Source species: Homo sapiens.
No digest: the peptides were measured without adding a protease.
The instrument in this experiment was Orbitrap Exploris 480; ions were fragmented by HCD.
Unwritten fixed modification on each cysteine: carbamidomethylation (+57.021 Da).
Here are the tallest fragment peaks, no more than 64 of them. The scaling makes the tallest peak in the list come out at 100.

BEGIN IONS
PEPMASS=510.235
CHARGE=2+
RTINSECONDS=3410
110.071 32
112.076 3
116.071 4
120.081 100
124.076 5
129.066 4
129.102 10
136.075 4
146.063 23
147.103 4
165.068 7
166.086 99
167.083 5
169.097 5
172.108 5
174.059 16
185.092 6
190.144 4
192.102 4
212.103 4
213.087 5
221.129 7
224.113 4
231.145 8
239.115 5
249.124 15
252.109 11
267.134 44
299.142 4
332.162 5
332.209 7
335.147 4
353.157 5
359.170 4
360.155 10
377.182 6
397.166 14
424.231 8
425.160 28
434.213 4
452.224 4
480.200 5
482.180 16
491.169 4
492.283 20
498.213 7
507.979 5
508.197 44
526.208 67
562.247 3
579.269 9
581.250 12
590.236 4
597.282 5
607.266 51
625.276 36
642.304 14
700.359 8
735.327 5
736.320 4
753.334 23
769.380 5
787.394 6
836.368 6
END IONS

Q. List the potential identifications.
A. (ac)-MNHTVQTF
How sure: 99%

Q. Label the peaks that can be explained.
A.
F immonium 120.081
y1+ 166.086
b4+ 526.208
b5-H2O+ 607.266
b4-H2O+ 508.197
y2+ 267.134
b5+ 625.276
H immonium 110.071
b3+ 425.160
a1+ 146.063
b6+ 753.334
b1+ 174.059
y2-H2O+ 249.124
a3+ 397.166
internal-NH 252.109
a4+ 498.213
b7-H2O+ 836.368
y3-H2O+ 377.182
b6-H2O+ 735.327
internal-HT 239.115
a5+ 597.282
internal-NHT 353.157
internal-NH-CO 224.113
internal-NHT-H2O 335.147
internal-NHTV 452.224